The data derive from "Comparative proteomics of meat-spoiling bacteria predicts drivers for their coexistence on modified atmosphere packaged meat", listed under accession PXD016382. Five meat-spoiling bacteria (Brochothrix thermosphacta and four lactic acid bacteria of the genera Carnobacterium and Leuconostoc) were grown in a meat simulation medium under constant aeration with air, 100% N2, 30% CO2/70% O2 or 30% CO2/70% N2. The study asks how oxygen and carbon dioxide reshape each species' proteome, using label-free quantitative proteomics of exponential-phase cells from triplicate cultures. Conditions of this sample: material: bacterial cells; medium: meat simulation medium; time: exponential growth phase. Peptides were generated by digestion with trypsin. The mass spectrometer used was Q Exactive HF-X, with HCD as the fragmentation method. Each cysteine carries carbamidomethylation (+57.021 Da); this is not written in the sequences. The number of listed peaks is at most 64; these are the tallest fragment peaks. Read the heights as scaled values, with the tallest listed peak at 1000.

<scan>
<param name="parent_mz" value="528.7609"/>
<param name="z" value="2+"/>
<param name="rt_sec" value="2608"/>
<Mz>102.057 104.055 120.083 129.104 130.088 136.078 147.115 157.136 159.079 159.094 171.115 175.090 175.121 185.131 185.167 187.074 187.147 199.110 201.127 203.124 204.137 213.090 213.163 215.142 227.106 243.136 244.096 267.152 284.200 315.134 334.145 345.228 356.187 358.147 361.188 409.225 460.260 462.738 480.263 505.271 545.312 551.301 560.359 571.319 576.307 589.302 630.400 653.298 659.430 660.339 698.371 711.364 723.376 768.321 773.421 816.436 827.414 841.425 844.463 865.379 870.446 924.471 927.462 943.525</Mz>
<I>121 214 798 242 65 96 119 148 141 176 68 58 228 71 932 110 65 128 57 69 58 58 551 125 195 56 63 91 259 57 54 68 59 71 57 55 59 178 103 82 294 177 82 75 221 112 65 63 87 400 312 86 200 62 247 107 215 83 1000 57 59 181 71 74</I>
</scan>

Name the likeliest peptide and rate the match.
DAFFATAADK, probability 0.95

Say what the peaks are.
147.115: y_1
505.271: y_5
576.307: y_6
723.376: y_7
870.446: y_8
187.074: b_2
334.145: b_3
653.298: b_6
129.104: y_1-H2O
130.088: y_1-NH3
159.079: a_2
120.083: Imm-F
Likely interfering peptide: LVALDAEVAR [z=2] - y_1 175.121, b_2 213.163, b_3 284.200, y_3 345.228, y_5 545.312, y_6 660.339, y_7 773.421, y_8 844.463